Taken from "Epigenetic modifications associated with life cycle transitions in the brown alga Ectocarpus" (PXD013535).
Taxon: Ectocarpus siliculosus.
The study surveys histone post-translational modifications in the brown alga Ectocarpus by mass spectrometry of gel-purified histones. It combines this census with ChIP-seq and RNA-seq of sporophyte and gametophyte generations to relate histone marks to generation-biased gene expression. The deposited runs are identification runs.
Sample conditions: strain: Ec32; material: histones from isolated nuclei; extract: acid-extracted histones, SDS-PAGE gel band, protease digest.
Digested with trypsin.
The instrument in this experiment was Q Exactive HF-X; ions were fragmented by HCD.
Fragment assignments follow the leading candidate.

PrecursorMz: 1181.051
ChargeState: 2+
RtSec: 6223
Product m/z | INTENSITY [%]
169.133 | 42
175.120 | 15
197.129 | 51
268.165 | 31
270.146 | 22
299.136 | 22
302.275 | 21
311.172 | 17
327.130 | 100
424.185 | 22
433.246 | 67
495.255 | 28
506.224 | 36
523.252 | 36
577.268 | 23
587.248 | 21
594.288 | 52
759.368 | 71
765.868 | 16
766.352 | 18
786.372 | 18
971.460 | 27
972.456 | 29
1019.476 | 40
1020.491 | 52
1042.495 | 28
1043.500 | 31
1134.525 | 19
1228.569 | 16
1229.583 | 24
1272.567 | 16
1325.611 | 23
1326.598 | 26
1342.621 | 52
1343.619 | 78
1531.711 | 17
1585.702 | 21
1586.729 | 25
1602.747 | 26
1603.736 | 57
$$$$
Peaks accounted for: internal PVA 268.165, internal NPV 311.172, internal PDN 327.130, internal PDNP 424.185, y4 433.246, internal PDNPV 523.252, internal PYPDN 587.248, internal PDNPVA 594.288, y7 759.368, b8 786.372, b10 971.460, b10 M+1 972.456, y9 1019.476, b11 1042.495, b11 M+1 1043.500, b12 1228.569, b12 M+1 1229.583, b13 1342.621, b13 M+1 1343.619, b15-17 1585.702, b15 1602.747
Assignment: APGELGNFGQAWNPYPDNPVAF
Estimated confidence: 90%
Mods: none | Matched intensity: 60% | Source protein: Light harvesting complex protein (LHCP29, D7FPU8) | Residues: 144-165 | Organism: Ectocarpus siliculosus | Observed mass: 2360.087 Da | Peptide ends: one end was not made by the enzyme